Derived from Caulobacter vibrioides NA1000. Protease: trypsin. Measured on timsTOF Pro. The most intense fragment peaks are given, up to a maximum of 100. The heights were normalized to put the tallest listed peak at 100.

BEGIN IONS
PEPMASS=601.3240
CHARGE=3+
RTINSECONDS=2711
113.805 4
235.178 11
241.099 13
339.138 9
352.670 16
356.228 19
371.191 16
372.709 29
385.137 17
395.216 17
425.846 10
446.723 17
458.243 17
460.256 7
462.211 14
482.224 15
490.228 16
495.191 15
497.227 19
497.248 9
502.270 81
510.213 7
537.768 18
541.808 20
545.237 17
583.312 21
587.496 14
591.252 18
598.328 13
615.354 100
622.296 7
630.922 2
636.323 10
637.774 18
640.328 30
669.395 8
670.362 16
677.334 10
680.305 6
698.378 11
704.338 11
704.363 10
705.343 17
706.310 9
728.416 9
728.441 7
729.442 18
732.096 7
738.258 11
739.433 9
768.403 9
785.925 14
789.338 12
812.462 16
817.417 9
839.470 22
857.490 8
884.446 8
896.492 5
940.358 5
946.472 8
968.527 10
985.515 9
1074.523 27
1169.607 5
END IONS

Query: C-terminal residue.
Arginine, symbol R.

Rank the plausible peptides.
GREM(ox)TILEQLLGNVGR
Certainty: 0.99

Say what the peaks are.
502.27 -> y(5) | 615.35 -> y(6) | 728.44 -> y(7) | 591.25 -> b(5) | 704.34 -> b(6) | 352.67 -> b(6)++ | 817.42 -> b(7) | 946.47 -> b(8) | 1074.52 -> b(9) | 537.77 -> b(9)++ | 785.93 -> b(14)++ | 598.33 -> y(6)-NH3 | 839.47 -> y(8)-NH3 | 968.53 -> y(9)-NH3 | 1169.61 -> b(10)-H2O | 670.36 -> b(12)-H2O++ | 371.19 -> LEQ internal

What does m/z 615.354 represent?
At m/z 615.354 the ion is y(6), which denotes the last 6 residues (LGNVGR), charge 1+.

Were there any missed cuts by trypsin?
Number missed: 1, directly after R2.